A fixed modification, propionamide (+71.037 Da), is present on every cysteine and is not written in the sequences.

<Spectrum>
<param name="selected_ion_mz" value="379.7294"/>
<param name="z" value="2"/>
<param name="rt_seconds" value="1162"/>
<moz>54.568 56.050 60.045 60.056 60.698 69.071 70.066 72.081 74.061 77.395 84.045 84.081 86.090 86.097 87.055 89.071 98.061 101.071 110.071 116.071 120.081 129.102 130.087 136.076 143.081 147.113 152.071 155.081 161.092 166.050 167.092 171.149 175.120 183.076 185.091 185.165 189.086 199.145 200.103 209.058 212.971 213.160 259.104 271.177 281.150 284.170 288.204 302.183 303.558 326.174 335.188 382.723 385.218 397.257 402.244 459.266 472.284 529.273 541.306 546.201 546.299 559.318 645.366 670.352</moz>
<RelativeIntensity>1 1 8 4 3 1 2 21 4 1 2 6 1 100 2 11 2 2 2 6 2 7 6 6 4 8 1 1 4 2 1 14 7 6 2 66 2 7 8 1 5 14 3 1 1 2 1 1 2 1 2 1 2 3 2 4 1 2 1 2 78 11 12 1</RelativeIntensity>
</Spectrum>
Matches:
- IVSGNLR (firm)
PTMs: none
Cleavages seen: 6 of 6
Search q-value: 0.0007
Species: Bos taurus
Observed mass: 757.444 Da
Order not shown by the fragments: none
Ion assignments: 60.045 -> imm. S, 72.081 -> imm. V, 86.097 -> imm. L/I, 87.055 -> imm. N, 175.120 -> y1, 185.165 -> a2, 213.160 -> b2, 259.104 -> int. SGN, 271.177 -> y2-NH3, 288.204 -> y2, 385.218 -> y3-NH3, 402.244 -> y3, 459.266 -> y4, 529.273 -> y5-NH3, 546.299 -> y5, 645.366 -> y6

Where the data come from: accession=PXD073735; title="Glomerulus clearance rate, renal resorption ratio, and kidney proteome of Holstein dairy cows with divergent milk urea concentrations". Material from Bos taurus was analysed. Protease used: trypsin. Analysis was carried out on Q Exactive HF.